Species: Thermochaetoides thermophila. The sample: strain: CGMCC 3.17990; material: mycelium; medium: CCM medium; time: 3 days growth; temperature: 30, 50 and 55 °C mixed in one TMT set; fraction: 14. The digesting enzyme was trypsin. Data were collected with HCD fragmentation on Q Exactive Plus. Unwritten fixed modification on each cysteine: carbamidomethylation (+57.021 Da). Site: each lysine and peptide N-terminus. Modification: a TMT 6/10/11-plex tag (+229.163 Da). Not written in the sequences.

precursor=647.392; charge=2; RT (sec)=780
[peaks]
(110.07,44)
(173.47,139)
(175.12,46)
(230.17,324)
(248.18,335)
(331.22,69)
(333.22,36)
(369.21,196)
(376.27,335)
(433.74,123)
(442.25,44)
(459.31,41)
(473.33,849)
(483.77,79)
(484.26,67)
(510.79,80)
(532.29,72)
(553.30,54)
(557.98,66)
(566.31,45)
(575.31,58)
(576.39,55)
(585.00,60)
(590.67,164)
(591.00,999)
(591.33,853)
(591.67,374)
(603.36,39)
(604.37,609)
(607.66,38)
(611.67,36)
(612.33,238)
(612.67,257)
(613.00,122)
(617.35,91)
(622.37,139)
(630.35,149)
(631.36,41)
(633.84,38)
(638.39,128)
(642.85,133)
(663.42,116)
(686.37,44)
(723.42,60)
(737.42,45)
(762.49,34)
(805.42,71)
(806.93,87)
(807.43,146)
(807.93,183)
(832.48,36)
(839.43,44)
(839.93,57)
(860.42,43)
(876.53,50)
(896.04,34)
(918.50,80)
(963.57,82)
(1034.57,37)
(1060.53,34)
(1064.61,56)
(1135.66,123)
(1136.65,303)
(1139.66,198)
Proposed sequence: TSNVSSIK
Chance of being right: 0.90
Theoretical neutral mass: 1292.7706 Da; Matched intensity: 16%; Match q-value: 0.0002; From protein: Uncharacterized protein (CTHT_0011510, G0S0W8); Observed mass: 1292.769 Da
Peak identities: 376.27 is y1; 230.17 is cleaved tag; 638.39 is precursor-H2O^2; 663.42 is y4; 963.57 is y7; 918.50 is b7; 532.29 is b3; 805.42 is b6; 331.22 is b1; 576.39 is y3; 876.53 is y6; 631.36 is b4; 603.36 is a4; 762.49 is y5